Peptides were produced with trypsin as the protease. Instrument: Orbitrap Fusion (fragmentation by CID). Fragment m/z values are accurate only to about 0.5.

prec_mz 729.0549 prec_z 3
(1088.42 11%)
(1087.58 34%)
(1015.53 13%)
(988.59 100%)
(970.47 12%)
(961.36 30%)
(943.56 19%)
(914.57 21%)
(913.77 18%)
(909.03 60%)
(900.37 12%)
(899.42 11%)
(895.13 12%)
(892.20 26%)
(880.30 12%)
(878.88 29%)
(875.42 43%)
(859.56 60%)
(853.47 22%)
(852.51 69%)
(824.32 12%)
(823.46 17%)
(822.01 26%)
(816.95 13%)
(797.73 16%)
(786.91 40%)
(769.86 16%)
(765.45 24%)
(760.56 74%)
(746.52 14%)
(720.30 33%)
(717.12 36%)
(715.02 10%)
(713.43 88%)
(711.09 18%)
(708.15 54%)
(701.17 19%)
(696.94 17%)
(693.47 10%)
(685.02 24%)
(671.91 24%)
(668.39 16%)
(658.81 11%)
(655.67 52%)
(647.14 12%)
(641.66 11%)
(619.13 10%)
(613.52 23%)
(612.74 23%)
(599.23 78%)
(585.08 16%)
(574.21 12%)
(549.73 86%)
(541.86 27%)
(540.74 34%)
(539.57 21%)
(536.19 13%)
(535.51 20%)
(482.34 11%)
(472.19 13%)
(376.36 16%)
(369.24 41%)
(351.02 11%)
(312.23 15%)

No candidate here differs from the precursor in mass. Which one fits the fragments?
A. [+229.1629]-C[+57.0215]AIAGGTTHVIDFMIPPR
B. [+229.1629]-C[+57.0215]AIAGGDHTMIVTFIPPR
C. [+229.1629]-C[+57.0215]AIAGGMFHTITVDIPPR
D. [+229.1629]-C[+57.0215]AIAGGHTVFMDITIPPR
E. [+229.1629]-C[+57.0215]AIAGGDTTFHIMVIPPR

A fits best.

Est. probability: 0.99
Interpreted peaks: y3 369.24, y4 482.34, b9-H2O++ 540.74, b9++ 549.73, b10++ 599.23, y10++ 612.74, b11++ 655.67, b12++ 713.43, y6 760.56, b13++ 786.91, b14++ 852.51, y7 875.42, b15++ 909.03, b8 961.36, y8 988.59, y9 1087.58, y9 M+1 1088.42